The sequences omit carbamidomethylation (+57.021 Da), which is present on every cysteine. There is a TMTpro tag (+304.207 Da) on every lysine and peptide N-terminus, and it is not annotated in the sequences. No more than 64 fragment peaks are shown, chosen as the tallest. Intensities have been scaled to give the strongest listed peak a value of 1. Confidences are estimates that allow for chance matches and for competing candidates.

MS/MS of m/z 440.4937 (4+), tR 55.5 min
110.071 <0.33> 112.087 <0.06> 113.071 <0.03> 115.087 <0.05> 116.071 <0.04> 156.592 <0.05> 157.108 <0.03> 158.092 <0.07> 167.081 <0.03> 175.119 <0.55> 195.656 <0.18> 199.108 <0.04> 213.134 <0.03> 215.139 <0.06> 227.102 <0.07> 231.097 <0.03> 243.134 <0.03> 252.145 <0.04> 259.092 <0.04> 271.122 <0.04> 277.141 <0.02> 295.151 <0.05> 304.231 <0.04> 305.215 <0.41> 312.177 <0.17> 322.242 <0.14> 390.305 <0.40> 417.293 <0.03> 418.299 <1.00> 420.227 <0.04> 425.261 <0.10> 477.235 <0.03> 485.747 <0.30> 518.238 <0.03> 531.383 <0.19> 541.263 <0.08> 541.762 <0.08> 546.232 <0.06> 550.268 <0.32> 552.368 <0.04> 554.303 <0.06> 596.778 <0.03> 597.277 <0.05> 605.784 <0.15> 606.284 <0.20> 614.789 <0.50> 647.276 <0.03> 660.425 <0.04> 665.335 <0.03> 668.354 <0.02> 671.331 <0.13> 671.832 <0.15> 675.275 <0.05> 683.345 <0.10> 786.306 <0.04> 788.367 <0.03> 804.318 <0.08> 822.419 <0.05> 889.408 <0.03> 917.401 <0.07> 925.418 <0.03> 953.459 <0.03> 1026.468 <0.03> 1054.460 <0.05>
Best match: ILEEMREEIHR [99%]
Mass error: +2.2 ppm; Intensity explained: 81%; Backbone bonds with an ion: 10 of 10; Protein match: Nucleosome-remodeling factor subunit BPTF (BPTF, Q12830); Residues: 519-529; Species: Homo sapiens; Neutral mass: 1757.946 Da
Fragment annotation:
  418.30 b1
  175.12 y1
  614.79 y9²⁺
  305.22 tag ion
  390.31 a1
  110.07 immonium H
  550.27 y8²⁺
  485.75 y7²⁺
  606.28 y9-H2O²⁺+i
  531.38 b2
  312.18 y2
  605.78 y9-H2O²⁺
  671.83 y10²⁺+i
  671.33 y10²⁺
  425.26 y3
  683.35 y5
  541.76 y8-H2O²⁺+i
  541.26 y8-H2O²⁺
  158.09 y1-NH3
  554.30 y4
  112.09 immonium R-NH3
  215.14 internal-LE-CO
  546.23 internal-EEMR
  822.42 y6-NH3
  295.15 y2-NH3
  156.59 y2²⁺
  660.43 b3
  420.23 y6²⁺
  259.09 internal-EE
  243.13 internal-LE
  157.11 y1-H2O
  231.10 internal-EE-CO
  477.24 y7-NH3²⁺
  665.34 y5-H2O
  953.46 y7-NH3
  213.13 y3²⁺

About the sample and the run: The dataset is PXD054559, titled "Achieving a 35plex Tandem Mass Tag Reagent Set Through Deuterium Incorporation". The sample under study is from Homo sapiens. Conditions of this sample: material: cells. Proteolysis: trypsin. How were the ions fragmented? By HCD.